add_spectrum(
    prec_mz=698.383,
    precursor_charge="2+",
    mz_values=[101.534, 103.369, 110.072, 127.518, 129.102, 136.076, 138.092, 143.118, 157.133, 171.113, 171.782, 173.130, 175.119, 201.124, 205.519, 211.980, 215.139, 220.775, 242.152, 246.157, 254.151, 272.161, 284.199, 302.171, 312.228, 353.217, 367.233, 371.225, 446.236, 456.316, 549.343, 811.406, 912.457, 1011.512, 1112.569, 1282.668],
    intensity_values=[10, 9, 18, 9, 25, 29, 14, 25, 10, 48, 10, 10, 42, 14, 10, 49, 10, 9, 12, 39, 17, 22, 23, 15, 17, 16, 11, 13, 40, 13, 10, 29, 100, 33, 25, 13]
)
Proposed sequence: IGITVTIHDAEAR
Certainty: 99%
Monoisotopic mass: 1394.7518 Da | Explained intensity: 67% | Bonds covered: 9 of 12 | Protein: Uncharacterized protein YceE (yceE, O34384) | Residues: 106-118 | Taxon: Bacillus subtilis | Order not fixed by the main ion series: I7-D9, A10-E11
Ion assignments: 110.072 = imm. H, 143.118 = a2, 171.113 = b2, 173.130 = int. TV-28, 175.119 = y1, 201.124 = int. TV, 215.139 = int. IT, 246.157 = y2, 254.151 = int. GIT-18, 272.161 = int. GIT, 284.199 = b3, 302.171 = int. TVT, 367.233 = b4-18, 446.236 = y4, 811.406 = y7, 912.457 = y8, 1011.512 = y9, 1112.569 = y10, 1282.668 = y12

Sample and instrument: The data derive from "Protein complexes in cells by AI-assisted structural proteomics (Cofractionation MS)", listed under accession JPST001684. Sample organism: Bacillus subtilis subsp. subtilis str. 168. Recorded for this sample: strain: 168. Digested with trypsin. Acquired on Q Exactive.